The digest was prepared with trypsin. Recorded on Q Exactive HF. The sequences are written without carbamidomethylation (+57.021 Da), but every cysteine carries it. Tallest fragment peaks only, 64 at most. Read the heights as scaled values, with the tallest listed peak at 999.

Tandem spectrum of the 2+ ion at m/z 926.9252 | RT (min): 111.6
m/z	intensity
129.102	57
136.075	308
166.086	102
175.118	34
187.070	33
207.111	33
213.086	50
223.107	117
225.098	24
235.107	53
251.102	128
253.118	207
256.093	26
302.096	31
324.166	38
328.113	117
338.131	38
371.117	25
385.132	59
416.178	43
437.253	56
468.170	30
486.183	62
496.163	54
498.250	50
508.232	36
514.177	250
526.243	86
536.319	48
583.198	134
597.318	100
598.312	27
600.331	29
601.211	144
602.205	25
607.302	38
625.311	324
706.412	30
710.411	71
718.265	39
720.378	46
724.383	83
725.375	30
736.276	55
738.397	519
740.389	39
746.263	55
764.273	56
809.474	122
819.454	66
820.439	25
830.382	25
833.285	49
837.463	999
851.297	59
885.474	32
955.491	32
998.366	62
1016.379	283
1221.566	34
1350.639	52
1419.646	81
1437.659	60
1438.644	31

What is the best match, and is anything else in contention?
1) GMLSHVLVPDDGESYSF [0.99]

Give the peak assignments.
y(1) 166.086
y(2) 253.118
y(3) 416.178
y(9) 1016.379
b(5) 526.243
b(6) 625.311
b(7) 738.397
b(8) 837.463
b(13) 1350.639
b(14) 1437.659
y(2)-H2O 235.107
y(9)-H2O 998.366
b(5)-H2O 508.232
b(6)-H2O 607.302
b(7)-H2O 720.378
b(8)-H2O 819.454
b(14)-H2O 1419.646
a(5) 498.250
a(6) 597.318
int(GE) 187.070
int(PD) 213.086
int(SY-CO) 223.107
int(SH) 225.098
int(SY) 251.102
int(DGE) 302.096
int(SHV) 324.166
int(PDD) 328.113
int(SYS) 338.131
int(PDDG) 385.132
int(LSHV) 437.253
int(PDDGE) 514.177
int(PDDGES) 601.211
Y immonium 136.075

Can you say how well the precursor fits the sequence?
The error is +0.5 ppm, given a calculated m/z of 926.9247.

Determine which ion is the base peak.
Assignment for m/z 837.463: b(8), i.e. the first 8 residues (GMLSHVLV), charge 1+.